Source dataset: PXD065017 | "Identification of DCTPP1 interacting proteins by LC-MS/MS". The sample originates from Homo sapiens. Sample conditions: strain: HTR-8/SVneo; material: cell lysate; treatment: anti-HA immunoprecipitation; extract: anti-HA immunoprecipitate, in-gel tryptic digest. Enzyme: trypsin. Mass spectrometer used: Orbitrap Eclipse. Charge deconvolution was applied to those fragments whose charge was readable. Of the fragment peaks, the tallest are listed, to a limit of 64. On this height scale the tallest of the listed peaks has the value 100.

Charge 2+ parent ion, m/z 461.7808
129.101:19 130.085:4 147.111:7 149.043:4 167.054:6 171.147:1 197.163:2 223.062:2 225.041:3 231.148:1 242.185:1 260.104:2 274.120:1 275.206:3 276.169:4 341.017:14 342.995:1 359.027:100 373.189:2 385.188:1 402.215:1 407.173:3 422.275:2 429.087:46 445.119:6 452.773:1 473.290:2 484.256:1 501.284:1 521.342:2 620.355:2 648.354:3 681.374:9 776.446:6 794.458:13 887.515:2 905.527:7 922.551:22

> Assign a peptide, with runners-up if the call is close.
KLC(cam)VFKK, probability 99%

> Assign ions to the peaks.
y1 (147.111), y2 (275.206), y3 (422.275), y4 (521.342), y5 (681.374), y6 (794.458), b2 (242.185), b3 (402.215), b4 (501.284), b5 (648.354), b6 (776.446), y1-H2O (129.101), y1-NH3 (130.085), b3-NH3 (385.188), b4-NH3 (484.256), a4 (473.290), a5 (620.355), p-H2O++ (452.773), p (922.551)

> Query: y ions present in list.
y1, y2, y3, y4, y5 and y6.

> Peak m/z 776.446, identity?
At m/z 776.446 the ion is b6, which denotes the first 6 residues (KLCVFK), charge 1+.

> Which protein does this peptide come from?
X-ray repair cross-complementing protein 5 (XRCC5, P13010), residues 233 to 239.